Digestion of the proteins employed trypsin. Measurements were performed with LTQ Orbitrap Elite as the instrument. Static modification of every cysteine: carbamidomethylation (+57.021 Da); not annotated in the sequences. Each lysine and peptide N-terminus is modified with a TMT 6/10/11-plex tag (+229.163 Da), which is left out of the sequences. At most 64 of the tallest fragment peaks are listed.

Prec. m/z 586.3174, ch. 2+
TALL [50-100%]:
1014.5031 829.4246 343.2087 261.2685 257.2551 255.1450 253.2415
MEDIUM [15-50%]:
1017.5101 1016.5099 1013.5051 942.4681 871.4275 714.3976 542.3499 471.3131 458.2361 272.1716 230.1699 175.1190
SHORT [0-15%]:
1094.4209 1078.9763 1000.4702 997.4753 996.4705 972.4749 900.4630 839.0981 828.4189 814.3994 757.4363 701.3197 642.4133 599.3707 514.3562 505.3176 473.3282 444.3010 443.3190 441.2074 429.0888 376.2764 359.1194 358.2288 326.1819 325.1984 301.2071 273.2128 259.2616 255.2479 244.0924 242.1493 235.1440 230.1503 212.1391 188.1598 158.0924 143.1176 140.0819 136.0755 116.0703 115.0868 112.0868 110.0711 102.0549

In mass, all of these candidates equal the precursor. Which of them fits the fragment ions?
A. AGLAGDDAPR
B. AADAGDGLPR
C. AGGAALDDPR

A fits best. The number of matched b and y ions is 15 for A, 5 for B and 7 for C.

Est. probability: 0.99
Assigned peaks: 175.1190 y1+, 272.1716 y2+, 343.2087 y3+, 458.2361 y4+, 701.3197 y7+, 814.3994 y8+, 871.4275 y9+, 301.2071 b1+, 358.2288 b2+, 471.3131 b3+, 542.3499 b4+, 599.3707 b5+, 714.3976 b6+, 829.4246 b7+, 900.4630 b8+, 158.0924 y1-NH3+, 255.1450 y2-NH3+, 325.1984 y3-H2O+, 326.1819 y3-NH3+, 441.2074 y4-NH3+, 273.2128 a1+, 443.3190 a3+, 514.3562 a4+, 242.1493 int(GLA), 244.0924 int(AGD), 359.1194 int(AGDD), 112.0868 Imm-R-NH3, 230.1699 whole tag